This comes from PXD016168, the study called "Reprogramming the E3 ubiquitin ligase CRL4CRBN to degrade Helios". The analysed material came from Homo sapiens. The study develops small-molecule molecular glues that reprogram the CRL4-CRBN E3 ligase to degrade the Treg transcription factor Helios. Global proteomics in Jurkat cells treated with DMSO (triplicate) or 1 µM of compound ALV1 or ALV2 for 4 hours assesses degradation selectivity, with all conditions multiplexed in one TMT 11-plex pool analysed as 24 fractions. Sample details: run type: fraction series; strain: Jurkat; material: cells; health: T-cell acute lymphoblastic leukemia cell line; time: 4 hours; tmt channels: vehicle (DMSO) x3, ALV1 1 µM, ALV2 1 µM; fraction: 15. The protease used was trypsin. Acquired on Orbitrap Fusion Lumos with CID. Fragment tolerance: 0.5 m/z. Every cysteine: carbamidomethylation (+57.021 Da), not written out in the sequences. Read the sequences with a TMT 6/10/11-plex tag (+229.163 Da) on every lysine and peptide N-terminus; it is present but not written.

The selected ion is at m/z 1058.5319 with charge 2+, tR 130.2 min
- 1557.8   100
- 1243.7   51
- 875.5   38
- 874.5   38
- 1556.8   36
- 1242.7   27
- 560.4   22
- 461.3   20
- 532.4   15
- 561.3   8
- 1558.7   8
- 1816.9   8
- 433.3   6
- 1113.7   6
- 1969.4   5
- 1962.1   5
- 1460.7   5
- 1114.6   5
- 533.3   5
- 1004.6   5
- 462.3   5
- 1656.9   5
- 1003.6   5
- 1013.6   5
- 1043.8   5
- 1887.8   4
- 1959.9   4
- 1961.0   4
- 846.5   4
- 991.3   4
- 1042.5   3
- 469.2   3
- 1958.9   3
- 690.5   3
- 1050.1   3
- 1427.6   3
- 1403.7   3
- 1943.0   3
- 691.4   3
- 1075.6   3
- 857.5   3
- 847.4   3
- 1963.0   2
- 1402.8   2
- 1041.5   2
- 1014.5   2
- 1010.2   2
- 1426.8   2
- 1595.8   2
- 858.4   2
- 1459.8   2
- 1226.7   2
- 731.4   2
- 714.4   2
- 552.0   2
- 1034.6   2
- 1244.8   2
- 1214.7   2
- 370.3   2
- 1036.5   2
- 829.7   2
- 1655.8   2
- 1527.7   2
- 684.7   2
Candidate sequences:
1) ACVPGCPAAEPSPASFLR: near certain
Modifications: only the fixed ones; Elemental formula: C89[13C]4H147N24[15N]O27S2; Calculated monoisotopic mass: 2115.0444 Da; Mass error: +2.3 ppm; Bonds covered: 8 of 17; Protein match: Myotubularin-related protein 5 (SBF1, O95248); Protein positions: 1370-1387; Organism: Homo sapiens; Measured neutral mass: 2115.049 Da; Residues whose order the peaks leave open: A1-C2, P7-A8, E10-S12, P13-R18
Interpreted peaks: a2 (433.3), b2 (461.3), b2 isotope (462.3), a3 (532.4), b3 (560.4), b3 isotope (561.3), y6 (690.5), b5 (714.4), a6 (846.5), y8-NH3 (857.5), b6 or y8 (874.5), y9 (1003.6), b8 (1042.5), b9 (1113.7), y12 (1242.7), y13 (1402.8), b12 (1426.8), y14 (1459.8), y15 (1556.8), y16 (1655.8)